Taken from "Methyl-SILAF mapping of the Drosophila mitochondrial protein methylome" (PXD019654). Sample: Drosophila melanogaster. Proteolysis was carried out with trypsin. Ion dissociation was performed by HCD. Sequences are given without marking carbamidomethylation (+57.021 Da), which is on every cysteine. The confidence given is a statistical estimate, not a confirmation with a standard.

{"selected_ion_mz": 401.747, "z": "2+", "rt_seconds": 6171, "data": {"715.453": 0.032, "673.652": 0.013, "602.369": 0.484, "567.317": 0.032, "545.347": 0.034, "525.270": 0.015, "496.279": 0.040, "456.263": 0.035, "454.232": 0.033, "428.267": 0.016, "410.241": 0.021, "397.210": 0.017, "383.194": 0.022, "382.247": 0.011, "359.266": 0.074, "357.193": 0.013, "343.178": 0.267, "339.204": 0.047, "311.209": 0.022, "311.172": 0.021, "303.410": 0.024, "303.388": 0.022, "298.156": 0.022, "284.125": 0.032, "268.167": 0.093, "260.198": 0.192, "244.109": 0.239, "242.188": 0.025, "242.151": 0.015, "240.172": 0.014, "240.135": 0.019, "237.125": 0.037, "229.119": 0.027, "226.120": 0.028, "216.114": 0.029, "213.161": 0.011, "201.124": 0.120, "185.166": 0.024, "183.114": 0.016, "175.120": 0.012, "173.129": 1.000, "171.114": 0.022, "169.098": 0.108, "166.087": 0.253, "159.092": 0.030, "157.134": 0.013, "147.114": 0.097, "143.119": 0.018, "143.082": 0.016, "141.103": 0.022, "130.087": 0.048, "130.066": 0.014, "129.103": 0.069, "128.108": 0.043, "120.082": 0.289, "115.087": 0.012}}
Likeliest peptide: SLGWVIK
ID confidence: 99%
Also possible: none
Mods: none
Elemental formula: C39H63N9O9
Calculated mass: 801.4749 Da
Matched intensity: 67%
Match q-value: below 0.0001
Precursor neutral mass: 801.479 Da
Stretches of unproven order: none
Identified fragments:
* 147.114 = y1
* 260.198 = y2
* 359.266 = y3
* 545.347 = y4
* 602.369 = y5
* 715.453 = y6
* 201.124 = b2
* 129.103 = y1-H2O
* 130.087 = y1-NH3
* 242.188 = y2-H2O
* 183.114 = b2-H2O
* 240.135 = b3-H2O
* 173.129 = a2
* 143.119 = int LG-CO
* 171.114 = int LG
* 185.166 = int VI-CO
* 213.161 = int VI
* 216.114 = int GW-CO
* 244.109 = int GW
* 343.178 = int GWV
* 357.193 = int LGW
* 456.263 = int LGWV
* 159.092 = W immonium